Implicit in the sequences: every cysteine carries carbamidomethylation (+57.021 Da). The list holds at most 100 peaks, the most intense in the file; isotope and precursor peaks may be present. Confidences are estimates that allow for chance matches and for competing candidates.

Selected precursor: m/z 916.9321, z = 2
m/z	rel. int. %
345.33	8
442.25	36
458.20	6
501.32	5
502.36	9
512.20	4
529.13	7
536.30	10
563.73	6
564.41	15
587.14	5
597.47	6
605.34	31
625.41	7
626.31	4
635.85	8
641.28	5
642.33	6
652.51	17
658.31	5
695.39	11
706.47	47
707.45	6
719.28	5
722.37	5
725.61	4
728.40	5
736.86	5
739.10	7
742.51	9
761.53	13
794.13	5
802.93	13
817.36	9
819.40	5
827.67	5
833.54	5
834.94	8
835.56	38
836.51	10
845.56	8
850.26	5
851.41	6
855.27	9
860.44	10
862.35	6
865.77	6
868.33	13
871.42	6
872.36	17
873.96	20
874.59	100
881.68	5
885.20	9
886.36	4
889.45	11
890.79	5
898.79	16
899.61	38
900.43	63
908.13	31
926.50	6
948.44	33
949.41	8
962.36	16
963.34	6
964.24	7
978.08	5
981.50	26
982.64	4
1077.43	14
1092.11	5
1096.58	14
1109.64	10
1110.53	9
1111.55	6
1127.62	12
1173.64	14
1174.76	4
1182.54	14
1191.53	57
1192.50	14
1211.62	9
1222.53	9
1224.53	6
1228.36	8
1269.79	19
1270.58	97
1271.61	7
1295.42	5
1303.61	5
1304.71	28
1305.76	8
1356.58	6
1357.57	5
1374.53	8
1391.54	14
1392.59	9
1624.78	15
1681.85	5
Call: LDNWLNELETYCTR(+6.02)
P(correct): 0.99
PTMs: a heavy SILAC label on R14 | Chemical formula: C73[13C]6H119N21O27S | Monoisotopic mass: 1831.8506 Da | Error: -0.5 ppm | Explained intensity: 42% | Bond coverage: 10 of 13 | Protein's organism: Mus musculus | Order not fixed by the main ion series: N3-W4, C12-R14
Assigned peaks:
y3 442.25
a4 501.32
b4-NH3 512.20
b4 529.13
y4 605.34
b5-NH3 625.41
b5 642.33
y5 706.47
y5 13C 707.45
a6 728.40
y12 2+ 802.93
y6-H2O 817.36
y6 835.56
y6 13C 836.51
y13 2+ 860.44
b7-NH3 868.33
precursor-H2O 2+ 908.13
y7 948.44
y7 13C 949.41
b8-NH3 981.50
b8-NH3 13C 982.64
y8 1077.43
b9-H2O 1109.64
b9 1127.62
y9-H2O 1173.64
y9-H2O 13C 1174.76
y9 1191.53
y9 13C 1192.50
b10-NH3 1211.62
y10 1304.71
y10 13C 1305.76
b11-NH3 1374.53
b11 1391.54
b11 13C 1392.59
a13 1624.78

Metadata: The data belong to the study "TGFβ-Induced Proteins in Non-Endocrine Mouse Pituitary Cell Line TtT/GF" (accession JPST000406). Material from Mus musculus was analysed. Conditions of this sample: strain: TtT/GF; material: cultured cells; silac mix: vehicle (light) and SB431542 TGFβ receptor I inhibitor (heavy); fraction: fraction 2. The protease here was trypsin. Acquisition instrument: LTQ Orbitrap. Fragments were measured at unit resolution, so match them within 0.5 m/z.